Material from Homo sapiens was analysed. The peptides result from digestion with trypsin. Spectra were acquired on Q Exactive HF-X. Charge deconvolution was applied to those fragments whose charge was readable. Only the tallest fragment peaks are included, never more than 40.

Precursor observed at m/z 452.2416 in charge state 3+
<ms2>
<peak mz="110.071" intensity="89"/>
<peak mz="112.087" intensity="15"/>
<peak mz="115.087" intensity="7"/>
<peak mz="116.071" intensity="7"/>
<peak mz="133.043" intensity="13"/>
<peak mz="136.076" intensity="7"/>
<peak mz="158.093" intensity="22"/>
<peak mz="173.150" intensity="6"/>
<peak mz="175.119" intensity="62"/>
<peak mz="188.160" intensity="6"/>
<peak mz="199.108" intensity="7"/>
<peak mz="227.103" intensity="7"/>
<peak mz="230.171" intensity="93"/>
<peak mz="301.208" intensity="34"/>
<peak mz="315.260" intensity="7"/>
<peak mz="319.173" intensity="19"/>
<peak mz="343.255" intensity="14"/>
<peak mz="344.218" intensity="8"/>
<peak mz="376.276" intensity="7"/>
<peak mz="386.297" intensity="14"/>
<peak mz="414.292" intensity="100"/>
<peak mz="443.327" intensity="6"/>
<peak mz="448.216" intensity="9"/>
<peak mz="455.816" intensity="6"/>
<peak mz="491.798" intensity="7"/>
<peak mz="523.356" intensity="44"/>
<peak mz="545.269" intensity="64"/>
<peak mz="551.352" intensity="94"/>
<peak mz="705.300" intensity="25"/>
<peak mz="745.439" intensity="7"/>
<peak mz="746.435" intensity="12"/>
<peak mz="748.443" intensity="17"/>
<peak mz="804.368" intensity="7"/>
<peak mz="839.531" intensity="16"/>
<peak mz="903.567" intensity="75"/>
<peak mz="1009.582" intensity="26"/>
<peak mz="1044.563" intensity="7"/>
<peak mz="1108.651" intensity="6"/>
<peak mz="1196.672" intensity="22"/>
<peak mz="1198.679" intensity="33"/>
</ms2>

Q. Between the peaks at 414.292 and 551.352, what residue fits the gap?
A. Gap 137.060: histidine (H), residue mass 137.059.

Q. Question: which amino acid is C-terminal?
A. Arginine (R)

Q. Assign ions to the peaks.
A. 175.119 [y1 +R], 319.173 [y3 +SG], 448.216 [y4 +E], 545.269 [y5 +P], 705.300 [y6 +C[Carbamidomethyl]], 804.368 [y7 +V], 301.208 [b1 +[TMT6plex]-A], 414.292 [b2 +L], 551.352 [b3 +H], 158.093 [y1-NH3], 386.297 [a2], 523.356 [a3], 199.108 [internal-PE-CO], 227.103 [internal-PE], 110.071 [imm H], 112.087 [imm R-NH3], 133.043 [imm C(cam)], 230.171 [tag ion]

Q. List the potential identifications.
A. [TMT6plex]-ALHVC[Carbamidomethyl]PESGR
Reliability: near certain, 99%